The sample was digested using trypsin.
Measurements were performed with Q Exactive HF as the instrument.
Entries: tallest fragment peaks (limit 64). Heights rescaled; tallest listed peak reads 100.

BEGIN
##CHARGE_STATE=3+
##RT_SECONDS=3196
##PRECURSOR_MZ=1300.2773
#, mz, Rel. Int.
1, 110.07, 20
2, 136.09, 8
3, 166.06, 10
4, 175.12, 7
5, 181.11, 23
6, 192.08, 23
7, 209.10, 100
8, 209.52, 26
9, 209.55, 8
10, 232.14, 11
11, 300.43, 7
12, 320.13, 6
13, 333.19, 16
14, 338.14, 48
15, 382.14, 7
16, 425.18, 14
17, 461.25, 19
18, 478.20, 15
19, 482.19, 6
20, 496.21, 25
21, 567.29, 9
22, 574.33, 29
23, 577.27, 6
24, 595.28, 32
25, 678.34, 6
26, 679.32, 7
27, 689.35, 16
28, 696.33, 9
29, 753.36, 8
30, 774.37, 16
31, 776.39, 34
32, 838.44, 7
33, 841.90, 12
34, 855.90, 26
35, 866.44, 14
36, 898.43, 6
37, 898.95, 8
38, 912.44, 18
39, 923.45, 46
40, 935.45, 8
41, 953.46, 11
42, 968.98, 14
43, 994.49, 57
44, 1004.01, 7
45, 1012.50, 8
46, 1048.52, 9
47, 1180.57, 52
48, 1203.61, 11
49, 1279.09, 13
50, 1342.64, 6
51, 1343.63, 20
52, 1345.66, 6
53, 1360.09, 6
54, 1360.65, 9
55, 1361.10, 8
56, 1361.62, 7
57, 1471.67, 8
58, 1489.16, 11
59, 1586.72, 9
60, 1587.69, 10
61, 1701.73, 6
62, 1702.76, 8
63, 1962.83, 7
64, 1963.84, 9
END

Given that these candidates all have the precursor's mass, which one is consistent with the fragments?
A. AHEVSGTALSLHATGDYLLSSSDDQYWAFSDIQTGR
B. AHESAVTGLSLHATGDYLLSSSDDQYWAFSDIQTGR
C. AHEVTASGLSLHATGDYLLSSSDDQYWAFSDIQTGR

It is B, AHESAVTGLSLHATGDYLLSSSDDQYWAFSDIQTGR.

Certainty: 99%
Annotation: 110.07 is imm(H), 175.12 is y1, 181.11 is a2, 209.10 is b2, 232.14 is y2, 320.13 is b3-H2O, 333.19 is y3, 338.14 is b3, 425.18 is b4, 461.25 is y4, 478.20 is b5-H2O, 496.21 is b5, 567.29 is a6, 574.33 is y5, 577.27 is b6-H2O, 595.28 is b6, 689.35 is y6, 696.33 is b7, 774.37 is b16²⁺, 776.39 is y7, 838.44 is a9, 855.90 is b17²⁺, 866.44 is b9, 912.44 is b18²⁺, 923.45 is y8, 935.45 is b10-H2O, 953.46 is b10, 968.98 is b19²⁺, 994.49 is y9, 1012.50 is b20²⁺, 1048.52 is b11-H2O, 1180.57 is y10, 1203.61 is b12, 1343.63 is y11, 1471.67 is y12, 1586.72 is y13, 1701.73 is y14, 1962.83 is y17, 1963.84 is y17+i